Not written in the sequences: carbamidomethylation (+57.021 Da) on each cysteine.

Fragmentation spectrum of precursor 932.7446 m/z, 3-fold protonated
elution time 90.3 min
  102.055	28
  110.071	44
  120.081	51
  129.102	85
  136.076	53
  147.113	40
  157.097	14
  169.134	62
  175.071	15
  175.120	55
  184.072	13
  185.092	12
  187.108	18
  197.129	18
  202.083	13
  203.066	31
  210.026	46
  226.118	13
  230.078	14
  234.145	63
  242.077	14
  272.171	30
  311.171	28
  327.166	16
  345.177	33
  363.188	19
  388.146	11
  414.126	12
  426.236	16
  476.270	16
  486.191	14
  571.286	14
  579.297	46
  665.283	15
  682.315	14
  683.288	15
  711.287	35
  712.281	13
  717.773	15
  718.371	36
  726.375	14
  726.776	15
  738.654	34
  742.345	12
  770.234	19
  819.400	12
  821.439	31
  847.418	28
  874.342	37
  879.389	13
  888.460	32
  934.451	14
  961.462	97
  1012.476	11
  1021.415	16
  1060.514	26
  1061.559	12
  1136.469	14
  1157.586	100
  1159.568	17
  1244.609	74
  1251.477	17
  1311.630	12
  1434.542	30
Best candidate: DSGQWHYFDDNSVSPVNENQIESK selected as M+1
Est. probability: 90%
Elemental formula: C120H171N33O45; Backbone bonds with an ion: 17 of 23; Protein: Ubiquitin carboxyl-terminal hydrolase 11 (USP11, P51784)
Identified fragments: y1 +K 147.113; y2 +S 234.145; y3 +E 363.188; y4 +I 476.270; y6 +NQ 718.371; y7 +E 847.418; y8 +N 961.462; y9 +V 1060.514; y10 +P 1157.586; y10^2+ 579.297; y11 +S 1244.609; b2 +DS 203.066; b4 +GQ 388.146; b6 +WH 711.287; b7 +Y 874.342; b8 +F 1021.415; b10 +DD 1251.477; b12^2+ +NS 726.776; y1-H2O 129.102; y3-H2O 345.177; y16-NH3^2+ 879.389; b3-H2O 242.077; b12-H2O 1434.542; b12-H2O^2+ 717.773; a2 175.071; a6 683.288; SP-CO internal 157.097; PV-CO internal 169.134; NS-H2O internal 184.072; SP internal 185.092; SV internal 187.108; PV internal 197.129; NS internal 202.083; DN internal 230.078; PVN internal 311.171; PVNENQ internal 682.315; E immonium 102.055; H immonium 110.071; F immonium 120.081; Y immonium 136.076

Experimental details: This sample is of Homo sapiens origin. The study identifies the protein content of purified human centrosomes. Two independently prepared centrosome fractions were analysed by nanoLC-MS/MS and their protein contents compared. The sample: material: purified centrosomes; extract: centrosome fraction; method: nanoLC-MS/MS, Q Exactive. Proteins were digested with trypsin. Fragmentation method: HCD.